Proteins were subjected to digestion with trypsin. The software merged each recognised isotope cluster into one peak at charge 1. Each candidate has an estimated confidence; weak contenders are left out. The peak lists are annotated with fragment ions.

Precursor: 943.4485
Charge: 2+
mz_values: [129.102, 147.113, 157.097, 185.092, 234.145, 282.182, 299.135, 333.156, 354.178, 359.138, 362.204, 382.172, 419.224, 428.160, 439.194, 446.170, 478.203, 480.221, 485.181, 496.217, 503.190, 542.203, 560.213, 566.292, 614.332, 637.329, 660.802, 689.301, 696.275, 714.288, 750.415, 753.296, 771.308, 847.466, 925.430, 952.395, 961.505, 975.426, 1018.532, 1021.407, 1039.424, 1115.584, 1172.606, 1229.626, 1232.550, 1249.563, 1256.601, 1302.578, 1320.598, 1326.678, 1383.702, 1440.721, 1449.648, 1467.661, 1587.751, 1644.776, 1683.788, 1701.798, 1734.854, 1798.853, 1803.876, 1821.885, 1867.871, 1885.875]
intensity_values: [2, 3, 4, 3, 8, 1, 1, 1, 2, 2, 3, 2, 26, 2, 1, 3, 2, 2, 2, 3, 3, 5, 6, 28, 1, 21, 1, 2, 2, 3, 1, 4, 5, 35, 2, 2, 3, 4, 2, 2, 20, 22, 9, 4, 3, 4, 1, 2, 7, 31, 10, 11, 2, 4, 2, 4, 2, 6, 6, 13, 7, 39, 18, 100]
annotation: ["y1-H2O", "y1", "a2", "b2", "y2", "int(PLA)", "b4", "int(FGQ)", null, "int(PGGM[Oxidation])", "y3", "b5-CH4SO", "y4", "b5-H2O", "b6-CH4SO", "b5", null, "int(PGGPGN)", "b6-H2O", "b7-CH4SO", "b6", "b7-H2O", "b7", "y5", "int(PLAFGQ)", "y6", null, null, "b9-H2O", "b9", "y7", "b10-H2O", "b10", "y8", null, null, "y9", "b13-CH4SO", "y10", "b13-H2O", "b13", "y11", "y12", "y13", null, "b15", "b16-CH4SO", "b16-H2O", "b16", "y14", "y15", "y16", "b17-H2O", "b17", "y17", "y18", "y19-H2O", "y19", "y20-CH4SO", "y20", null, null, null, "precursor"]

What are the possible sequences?
* SPGGM[Oxidation]GGPGGPGNPLAFGQSK (confidence 99%)

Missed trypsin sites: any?
No site was missed.

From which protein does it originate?
ATP-dependent zinc metalloprotease FTSH, chloroplastic (LOC104219263, A0A1U7W0P9, Nicotiana sylvestris), residues 197 to 217; it is shared, with other genes numbering 2.

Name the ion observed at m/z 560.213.
m/z 560.213: b7, the first 7 residues (SPGGMGG), charge 1+.